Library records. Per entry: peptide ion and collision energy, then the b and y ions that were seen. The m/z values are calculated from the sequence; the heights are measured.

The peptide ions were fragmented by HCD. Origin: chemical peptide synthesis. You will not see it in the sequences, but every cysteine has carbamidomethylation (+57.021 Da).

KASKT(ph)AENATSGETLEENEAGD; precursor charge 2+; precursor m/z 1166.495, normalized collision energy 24
- 415.266 | 90 = b(4);
- 505.189 | 180 = y(5);
- 634.231 | 210 = y(6);
- 667.317 | 130 = b(6);
- 763.274 | 290 = y(7);
- 796.360 | 180 = b(7);
- 876.358 | 130 = y(8);
- 910.403 | 240 = b(8);
- 914.404 | 120 = b(17)^2;
- 971.425 | 220 = b(18)^2;
- 977.406 | 190 = y(9);
- 981.440 | 220 = b(9);
- 1035.947 | 699 = b(19)^2;
- 1066.929 | 200 = y(20)^2;
- 1071.465 | 999 = b(20)^2;
- 1082.488 | 230 = b(10);
- 1099.976 | 420 = b(21)^2;
- 1102.447 | 170 = y(21)^2;
- 1163.470 | 140 = y(11);
- 1169.520 | 140 = b(11);
- 1250.502 | 120 = y(12);
- 1351.550 | 140 = y(13);
- 1355.584 | 170 = b(13);
- 1422.587 | 120 = y(14);
- 1536.630 | 110 = y(15);
- 1569.716 | 130 = b(15)

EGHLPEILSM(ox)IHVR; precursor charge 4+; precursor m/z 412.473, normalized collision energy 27
- 175.119 | 140 = y(1);
- 206.127 | 20 = y(3)^2;
- 262.669 | 30 = y(4)^2;
- 274.187 | 160 = y(2);
- 291.165 | 50 = y(7)^3;
- 324.130 | 170 = b(3);
- 328.860 | 10 = y(8)^3;
- 332.158 | 30 = b(6)^2;
- 336.187 | 170 = y(5)^2;
- 379.703 | 949 = y(6)^2;
- 411.246 | 420 = y(3);
- 436.245 | 999 = y(7)^2;
- 437.214 | 150 = b(4);
- 492.787 | 150 = y(8)^2;
- 524.330 | 370 = y(4);
- 534.267 | 70 = b(5);
- 557.308 | 20 = y(9)^2;
- 605.834 | 30 = y(10)^2;
- 663.310 | 260 = b(6);
- 671.366 | 140 = y(5);
- 758.398 | 400 = y(6);
- 776.394 | 60 = b(7);
- 871.482 | 50 = y(7)

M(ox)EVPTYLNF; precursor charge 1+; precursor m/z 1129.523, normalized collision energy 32
- 277.085 | 589 = b(2);
- 280.129 | 140 = y(2);
- 376.154 | 999 = b(3);
- 574.254 | 80 = b(5);
- 737.317 | 100 = b(6);
- 754.377 | 430 = y(6);
- 850.401 | 40 = b(7);
- 853.445 | 50 = y(7)

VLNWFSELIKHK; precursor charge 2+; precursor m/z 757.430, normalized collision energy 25
- 147.113 | 100 = y(1);
- 213.160 | 230 = b(2);
- 284.172 | 330 = y(2);
- 327.203 | 360 = b(3);
- 412.267 | 240 = y(3);
- 513.282 | 120 = b(4);
- 525.351 | 90 = y(4);
- 594.332 | 130 = y(9)^2;
- 638.435 | 100 = y(5);
- 651.354 | 999 = y(10)^2;
- 660.350 | 70 = b(5);
- 684.377 | 50 = b(11)^2;
- 707.896 | 300 = y(11)^2;
- 747.382 | 20 = b(6);
- 767.477 | 90 = y(6);
- 854.509 | 480 = y(7);
- 876.425 | 50 = b(7);
- 989.509 | 120 = b(8);
- 1001.578 | 589 = y(8);
- 1102.593 | 100 = b(9);
- 1187.657 | 260 = y(9);
- 1301.700 | 280 = y(10)

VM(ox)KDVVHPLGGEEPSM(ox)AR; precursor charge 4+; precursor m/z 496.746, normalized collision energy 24
- 175.119 | 10 = y(1);
- 246.156 | 60 = y(2);
- 247.111 | 60 = b(2);
- 289.142 | 899 = y(5)^2;
- 393.191 | 90 = y(3);
- 413.218 | 40 = b(7)^2;
- 426.889 | 40 = b(12)^3;
- 469.903 | 20 = b(13)^3;
- 480.223 | 240 = y(4);
- 518.286 | 50 = b(9)^2;
- 546.797 | 50 = b(10)^2;
- 575.308 | 240 = b(11)^2;
- 577.276 | 649 = y(5);
- 579.958 | 10 = y(16)^3;
- 589.301 | 10 = b(5);
- 639.829 | 999 = b(12)^2;
- 688.370 | 30 = b(6);
- 704.350 | 659 = b(13)^2;
- 706.319 | 20 = y(6);
- 825.429 | 80 = b(7)

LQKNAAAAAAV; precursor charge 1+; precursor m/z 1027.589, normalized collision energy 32
- 242.150 | 500 = b(2);
- 370.245 | 140 = b(3);
- 484.288 | 400 = b(4);
- 555.325 | 689 = b(5);
- 626.362 | 729 = b(6);
- 697.399 | 789 = b(7);
- 768.436 | 929 = b(8);
- 786.447 | 400 = y(9);
- 839.473 | 999 = b(9);
- 910.510 | 589 = b(10)

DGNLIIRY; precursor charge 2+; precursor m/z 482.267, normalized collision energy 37
- 173.056 | 220 = b(2);
- 182.081 | 40 = y(1);
- 287.099 | 509 = b(3);
- 338.182 | 310 = y(2);
- 400.183 | 90 = b(4);
- 451.266 | 999 = y(3);
- 564.350 | 839 = y(4);
- 677.434 | 300 = y(5);
- 791.477 | 60 = y(6)

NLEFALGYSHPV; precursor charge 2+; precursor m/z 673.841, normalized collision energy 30
- 215.139 | 370 = y(2);
- 228.134 | 999 = b(2);
- 352.198 | 230 = y(3);
- 357.177 | 809 = b(3);
- 439.230 | 150 = y(4);
- 504.245 | 100 = b(4);
- 575.282 | 130 = b(5);
- 602.293 | 160 = y(5);
- 659.315 | 719 = y(6);
- 688.366 | 40 = b(6);
- 772.399 | 430 = y(7);
- 843.436 | 470 = y(8);
- 990.504 | 549 = y(9);
- 1119.547 | 430 = y(10)

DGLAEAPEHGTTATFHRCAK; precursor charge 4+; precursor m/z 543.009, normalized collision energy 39
- 147.113 | 999 = y(1);
- 173.056 | 210 = b(2);
- 218.150 | 50 = y(2);
- 286.140 | 350 = b(3);
- 336.174 | 100 = y(5)^2;
- 378.181 | 120 = y(3);
- 409.708 | 90 = y(6)^2;
- 460.232 | 70 = y(7)^2;
- 462.895 | 380 = y(12)^3;
- 534.282 | 190 = y(4);
- 538.260 | 420 = y(14)^3;
- 561.939 | 240 = y(15)^3;
- 596.798 | 130 = y(10)^2;
- 625.309 | 500 = y(11)^2;
- 654.309 | 70 = b(7);
- 671.341 | 280 = y(5);
- 676.310 | 70 = b(14)^2;
- 693.838 | 549 = y(12)^2;
- 749.844 | 90 = b(15)^2;
- 758.360 | 120 = y(13)^2;
- 806.886 | 280 = y(14)^2;
- 818.409 | 170 = y(6);
- 842.405 | 120 = y(15)^2;
- 919.457 | 160 = y(7);
- 990.494 | 120 = y(8);
- 1091.542 | 70 = y(9);
- 1192.589 | 80 = y(10);
- 1249.611 | 170 = y(11)

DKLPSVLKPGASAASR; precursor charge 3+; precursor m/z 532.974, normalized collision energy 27
- 175.119 | 10 = y(1);
- 244.129 | 160 = b(2);
- 357.213 | 220 = b(3);
- 358.688 | 100 = y(8)^2;
- 422.735 | 30 = y(9)^2;
- 479.277 | 10 = y(10)^2;
- 491.257 | 20 = y(5);
- 528.812 | 20 = y(11)^2;
- 572.328 | 60 = y(12)^2;
- 619.316 | 30 = y(7);
- 620.854 | 999 = y(13)^2;
- 640.366 | 20 = b(6);
- 677.396 | 210 = y(14)^2;
- 716.369 | 270 = y(8);
- 753.451 | 30 = b(7);
- 844.464 | 30 = y(9);
- 881.545 | 10 = b(8);
- 957.548 | 20 = y(10)

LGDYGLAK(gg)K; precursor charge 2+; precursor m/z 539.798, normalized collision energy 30
- 147.113 | 90 = y(1);
- 171.113 | 230 = b(2);
- 286.140 | 639 = b(3);
- 389.251 | 240 = y(2);
- 397.232 | 80 = y(6)^2;
- 449.203 | 40 = b(4);
- 454.745 | 60 = y(7)^2;
- 460.288 | 460 = y(3);
- 483.256 | 70 = y(8)^2;
- 506.225 | 90 = b(5);
- 573.372 | 260 = y(4);
- 619.309 | 20 = b(6);
- 630.393 | 999 = y(5);
- 690.346 | 10 = b(7);
- 793.457 | 450 = y(6);
- 908.484 | 350 = y(7);
- 932.484 | 30 = b(8);
- 965.505 | 669 = y(8)